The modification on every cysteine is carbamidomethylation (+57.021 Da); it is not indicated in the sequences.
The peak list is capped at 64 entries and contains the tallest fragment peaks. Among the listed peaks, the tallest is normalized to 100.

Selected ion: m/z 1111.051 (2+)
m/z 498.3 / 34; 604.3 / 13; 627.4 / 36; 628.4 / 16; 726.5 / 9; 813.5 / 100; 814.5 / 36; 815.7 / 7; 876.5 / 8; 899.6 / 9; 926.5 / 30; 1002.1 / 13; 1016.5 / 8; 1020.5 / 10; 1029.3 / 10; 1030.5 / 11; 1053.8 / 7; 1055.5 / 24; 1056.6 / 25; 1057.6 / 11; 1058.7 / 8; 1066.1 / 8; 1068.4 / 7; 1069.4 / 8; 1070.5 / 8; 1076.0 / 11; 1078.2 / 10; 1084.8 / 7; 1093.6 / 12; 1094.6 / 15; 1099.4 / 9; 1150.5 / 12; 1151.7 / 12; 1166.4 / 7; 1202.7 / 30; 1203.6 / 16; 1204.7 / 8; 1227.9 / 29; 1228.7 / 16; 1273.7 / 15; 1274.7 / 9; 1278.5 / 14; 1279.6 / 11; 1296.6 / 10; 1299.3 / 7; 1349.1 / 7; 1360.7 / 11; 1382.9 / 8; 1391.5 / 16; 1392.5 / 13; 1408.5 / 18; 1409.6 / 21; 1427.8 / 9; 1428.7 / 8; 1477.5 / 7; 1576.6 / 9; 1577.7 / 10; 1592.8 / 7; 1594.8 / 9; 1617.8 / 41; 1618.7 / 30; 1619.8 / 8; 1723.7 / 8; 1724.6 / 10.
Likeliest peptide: FDLNNPCSAFEISVEPLLR
Chance of being right: 99%
Mods: only the fixed ones; Formula: C99H153N25O31S; Theoretical neutral mass: 2220.0885 Da; Share of listed intensity explained: 60%; Backbone bonds with an ion: 10 of 18; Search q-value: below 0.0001; Observed mass: 2220.087 Da
Peak identities: 498.3 [y4], 604.3 [b5], 627.4 [y5], 628.4 [y5+i], 726.5 [y6], 813.5 [y7], 814.5 [y7+i], 926.5 [y8], 1055.5 [y9], 1166.4 [b10], 1202.7 [y10], 1203.6 [y10+i], 1273.7 [y11], 1274.7 [y11+i], 1278.5 [b11-NH3], 1279.6 [b11-NH3+i], 1360.7 [y12], 1391.5 [b12-NH3], 1392.5 [b12-NH3+i], 1408.5 [b12], 1477.5 [b13-H2O], 1576.6 [b14-H2O], 1577.7 [b14-H2O+i], 1594.8 [b14], 1617.8 [y14], 1618.7 [y14+i], 1723.7 [b15], 1724.6 [b15+i]

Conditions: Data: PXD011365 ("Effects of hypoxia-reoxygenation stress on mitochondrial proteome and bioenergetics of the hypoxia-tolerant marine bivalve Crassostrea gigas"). The analysed material came from Magallana gigas. Sample conditions: material: gill mitochondria; extract: phosphoprotein-enriched mitochondrial proteins. Proteolysis: trypsin. Fragment tolerance: 0.5 m/z.